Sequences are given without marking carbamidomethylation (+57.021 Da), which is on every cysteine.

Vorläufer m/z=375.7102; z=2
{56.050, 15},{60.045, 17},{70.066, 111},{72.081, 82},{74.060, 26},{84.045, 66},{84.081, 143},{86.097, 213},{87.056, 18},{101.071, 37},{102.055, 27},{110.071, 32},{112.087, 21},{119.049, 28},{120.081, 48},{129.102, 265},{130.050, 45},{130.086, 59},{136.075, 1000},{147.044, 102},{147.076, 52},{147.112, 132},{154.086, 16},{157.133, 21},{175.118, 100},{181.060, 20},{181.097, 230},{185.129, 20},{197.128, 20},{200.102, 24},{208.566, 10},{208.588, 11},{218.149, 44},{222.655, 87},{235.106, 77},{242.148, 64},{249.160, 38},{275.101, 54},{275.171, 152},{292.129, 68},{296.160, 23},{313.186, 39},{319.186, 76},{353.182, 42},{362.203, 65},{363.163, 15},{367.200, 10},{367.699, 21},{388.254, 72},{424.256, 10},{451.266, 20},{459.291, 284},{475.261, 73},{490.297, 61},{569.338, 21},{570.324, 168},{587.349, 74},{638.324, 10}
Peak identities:
m/z 147.112: y1+ +K
m/z 218.149: y2+ +A
m/z 275.171: y3+ +G
m/z 388.254: y4+ +L
m/z 459.291: y5+ +A
m/z 587.349: y6+ +Q
m/z 292.129: b2+ +YQ
m/z 363.163: b3+ +A
m/z 129.102: y1-H2O+
m/z 130.086: y1-NH3+
m/z 570.324: y6-NH3+
m/z 275.101: b2-NH3+
m/z 367.200: prec-NH3++
m/z 157.133: AL-CO internal
m/z 185.129: AL internal
m/z 200.102: QA internal
m/z 242.148: ALG internal
m/z 313.186: QAL internal
m/z 84.045: Imm-Q-NH3
m/z 84.081: Imm-K-NH3
m/z 86.097: Imm-L/I
m/z 101.071: Imm-Q
m/z 136.075: Imm-Y
First choice: YQALGAK (99%)
Mods: none
Formula: C34H55N9O10
Monoisotopic mass: 749.4072 Da
Mass error: -1.8 ppm
Intensity explained: 65%
Backbone bonds with an ion: 6 of 6
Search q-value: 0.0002
Source protein: ATP-dependent zinc metalloprotease FtsH (ftsH, A0A9R0UDY3)
Protein positions: 196-202
Order not fixed by the main ion series: none

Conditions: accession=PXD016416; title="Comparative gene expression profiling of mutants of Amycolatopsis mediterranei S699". The sample comes from Amycolatopsis mediterranei S699. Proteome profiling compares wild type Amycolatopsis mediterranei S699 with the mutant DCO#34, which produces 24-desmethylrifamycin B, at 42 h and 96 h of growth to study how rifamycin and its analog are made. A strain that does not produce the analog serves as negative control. Sample conditions: material: cells. Protein digestion was performed with trypsin. Acquisition was done on Q Exactive.